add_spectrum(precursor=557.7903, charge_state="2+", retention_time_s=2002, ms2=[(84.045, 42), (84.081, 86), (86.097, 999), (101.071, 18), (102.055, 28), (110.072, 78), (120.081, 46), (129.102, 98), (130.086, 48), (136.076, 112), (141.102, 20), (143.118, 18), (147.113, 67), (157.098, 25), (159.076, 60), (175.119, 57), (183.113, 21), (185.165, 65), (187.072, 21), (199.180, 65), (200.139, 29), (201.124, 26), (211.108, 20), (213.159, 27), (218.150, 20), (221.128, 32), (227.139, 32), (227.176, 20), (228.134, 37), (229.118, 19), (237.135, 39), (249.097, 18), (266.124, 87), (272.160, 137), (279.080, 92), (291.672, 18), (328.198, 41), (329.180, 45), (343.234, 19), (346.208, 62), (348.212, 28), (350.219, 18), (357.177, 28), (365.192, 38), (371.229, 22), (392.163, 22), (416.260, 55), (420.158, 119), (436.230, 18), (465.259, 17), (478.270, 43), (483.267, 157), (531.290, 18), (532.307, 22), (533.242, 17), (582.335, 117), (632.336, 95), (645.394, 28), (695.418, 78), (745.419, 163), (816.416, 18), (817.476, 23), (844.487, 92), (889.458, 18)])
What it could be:
  C[+39.9949]YLLVHQAK [medium]
Observed mass: 1113.566 Da
Identified fragments: 84.05 = imm Q-NH3, 84.08 = imm K-NH3, 86.10 = imm L/I, 101.07 = imm Q, 110.07 = imm H, 129.10 = y1-H2O, 130.09 = y1-NH3, 136.08 = imm Y, 147.11 = y1, 185.17 = int(LV-CO), 199.18 = int(LL-CO), 200.14 = y2-H2O, 201.12 = y2-NH3, 213.16 = int(LV), 218.15 = y2, 227.18 = int(LL), 237.14 = int(VH), 266.12 = int(HQ), 279.08 = a2, 291.67 = y5 2+, 328.20 = y3-H2O, 329.18 = y3-NH3, 346.21 = y3, 348.21 = y6 2+, 350.22 = int(LVH), 365.19 = int(VHQ), 392.16 = a3, 420.16 = b3, 436.23 = int(VHQA), 465.26 = y4-H2O, 483.27 = y4, 533.24 = b4, 582.34 = y5, 695.42 = y6

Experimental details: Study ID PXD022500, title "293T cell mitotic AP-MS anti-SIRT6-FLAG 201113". Sample: Homo sapiens. The sample: strain: HEK293T; material: cells; treatment: paclitaxel (mitotic arrest); time: mitosis; medium: DMEM with 10% fetal bovine serum; extract: anti-FLAG immunoprecipitation, in-gel digest. Proteins were digested with trypsin. Note that the data were acquired on Q Exactive HF with HCD fragmentation.